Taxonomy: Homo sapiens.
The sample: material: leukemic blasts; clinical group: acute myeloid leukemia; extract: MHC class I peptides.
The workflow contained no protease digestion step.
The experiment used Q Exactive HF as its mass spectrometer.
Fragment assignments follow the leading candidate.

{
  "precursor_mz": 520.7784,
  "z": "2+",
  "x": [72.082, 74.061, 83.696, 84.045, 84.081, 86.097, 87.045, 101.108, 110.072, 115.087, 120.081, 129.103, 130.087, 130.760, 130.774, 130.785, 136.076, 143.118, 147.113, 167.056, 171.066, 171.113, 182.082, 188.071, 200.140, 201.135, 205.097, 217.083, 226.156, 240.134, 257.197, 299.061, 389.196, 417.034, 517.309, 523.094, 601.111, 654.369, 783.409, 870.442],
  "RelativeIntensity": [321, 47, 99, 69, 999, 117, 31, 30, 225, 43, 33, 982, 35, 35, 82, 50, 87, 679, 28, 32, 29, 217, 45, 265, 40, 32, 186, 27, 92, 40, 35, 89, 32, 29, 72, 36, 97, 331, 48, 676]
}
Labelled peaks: 517.309 -> y4 | 654.369 -> y5 | 783.409 -> y6 | 870.442 -> y7 | 171.113 -> b2 | 240.134 -> b3-H2O | 143.118 -> a2 | 217.083 -> internal SE | 72.082 -> V immonium | 74.061 -> T immonium | 84.045 -> E-H2O immonium | 86.097 -> L/I immonium | 110.072 -> H immonium
Matches:
* AVSEHRQTL: uncertain, 45%
* VASEHTRQL: uncertain, 40%
* AVSEGFFRK: outside chance, 15%
More than one peptide fits the precursor and some of the fragments.